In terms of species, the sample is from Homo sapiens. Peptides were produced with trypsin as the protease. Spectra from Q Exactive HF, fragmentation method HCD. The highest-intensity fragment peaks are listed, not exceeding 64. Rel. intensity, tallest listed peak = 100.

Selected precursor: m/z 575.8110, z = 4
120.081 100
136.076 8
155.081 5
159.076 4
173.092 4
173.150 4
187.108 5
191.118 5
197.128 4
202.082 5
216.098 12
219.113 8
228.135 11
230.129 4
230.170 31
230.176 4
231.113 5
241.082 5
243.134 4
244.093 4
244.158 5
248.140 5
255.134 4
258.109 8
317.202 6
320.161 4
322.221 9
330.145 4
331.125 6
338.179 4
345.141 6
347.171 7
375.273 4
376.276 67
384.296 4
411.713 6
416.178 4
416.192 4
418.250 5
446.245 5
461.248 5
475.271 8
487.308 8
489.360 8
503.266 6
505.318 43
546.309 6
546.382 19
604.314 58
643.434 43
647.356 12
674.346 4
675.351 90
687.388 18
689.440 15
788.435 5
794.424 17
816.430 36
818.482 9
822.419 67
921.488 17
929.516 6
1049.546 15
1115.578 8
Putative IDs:
- (tmt)-STGEAFVQFASQEIAEK(tmt): secure, 99%
Elemental formula: C97[13C]8H164N22[15N]2O33
Calculated monoisotopic mass: 2299.2102 Da
Share of listed intensity explained: 70%
Backbone bonds with an ion: 12 of 16
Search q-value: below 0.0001
Observed mass: 2299.215 Da
Order not fixed by the main ion series: F9-Q12, I14-A15
Assigned peaks: [(120.081, "immonium F"), (159.076, "internal TG"), (191.118, "internal AF-CO"), (216.098, "internal SQ"), (219.113, "internal AF"), (228.135, "internal VQ"), (230.170, "intact tag"), (243.134, "internal EI"), (244.158, "y2-H2O²⁺"), (258.109, "internal QE"), (317.202, "b1"), (345.141, "internal SQE"), (347.171, "internal QFA"), (376.276, "y1"), (416.178, "internal ASQE"), (418.250, "b2"), (475.271, "b3"), (487.308, "y2-H2O"), (505.318, "y2"), (604.314, "b4"), (647.356, "a5"), (675.351, "b5"), (689.440, "y4"), (794.424, "a6"), (818.482, "y5"), (822.419, "b6"), (921.488, "b7"), (929.516, "y6-NH3"), (1049.546, "b8")]